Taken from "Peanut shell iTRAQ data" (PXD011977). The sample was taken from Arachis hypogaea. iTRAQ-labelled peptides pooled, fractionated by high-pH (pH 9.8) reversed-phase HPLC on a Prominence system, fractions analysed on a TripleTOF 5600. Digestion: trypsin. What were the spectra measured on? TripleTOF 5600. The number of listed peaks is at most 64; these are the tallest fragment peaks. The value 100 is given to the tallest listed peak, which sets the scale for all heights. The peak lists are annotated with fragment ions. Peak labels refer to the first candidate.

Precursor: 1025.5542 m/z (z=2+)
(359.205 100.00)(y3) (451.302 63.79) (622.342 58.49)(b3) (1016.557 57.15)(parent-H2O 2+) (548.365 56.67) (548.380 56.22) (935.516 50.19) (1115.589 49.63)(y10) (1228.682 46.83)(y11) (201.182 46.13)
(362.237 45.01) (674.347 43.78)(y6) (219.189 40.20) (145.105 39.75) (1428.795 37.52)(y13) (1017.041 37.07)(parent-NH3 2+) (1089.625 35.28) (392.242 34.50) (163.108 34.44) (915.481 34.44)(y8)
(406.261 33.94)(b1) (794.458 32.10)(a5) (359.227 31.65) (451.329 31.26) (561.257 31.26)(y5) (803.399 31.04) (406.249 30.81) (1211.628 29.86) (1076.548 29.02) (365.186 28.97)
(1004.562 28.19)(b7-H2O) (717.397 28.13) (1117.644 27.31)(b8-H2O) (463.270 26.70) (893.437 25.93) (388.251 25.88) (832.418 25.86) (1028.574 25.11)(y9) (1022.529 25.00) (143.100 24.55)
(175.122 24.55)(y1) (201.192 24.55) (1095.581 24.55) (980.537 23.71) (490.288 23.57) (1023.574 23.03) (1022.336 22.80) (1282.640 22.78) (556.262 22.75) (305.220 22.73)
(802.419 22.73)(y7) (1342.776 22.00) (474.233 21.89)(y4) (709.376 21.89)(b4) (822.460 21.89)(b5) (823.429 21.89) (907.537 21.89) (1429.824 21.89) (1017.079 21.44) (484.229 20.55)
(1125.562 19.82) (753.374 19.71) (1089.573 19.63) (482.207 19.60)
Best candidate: (itraq8)-TSESLLSLLQLSDSPR, probability 99%
Mass error: -15.7 ppm; Share of listed intensity explained: 36%; Cleavages seen: 13 of 15; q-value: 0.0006; Protein match: (+)-neomenthol dehydrogenase (Ahy_A02g009446, A0A445EH43); Protein positions: 388-403; Organism: Arachis hypogaea; Observed mass: 2049.094 Da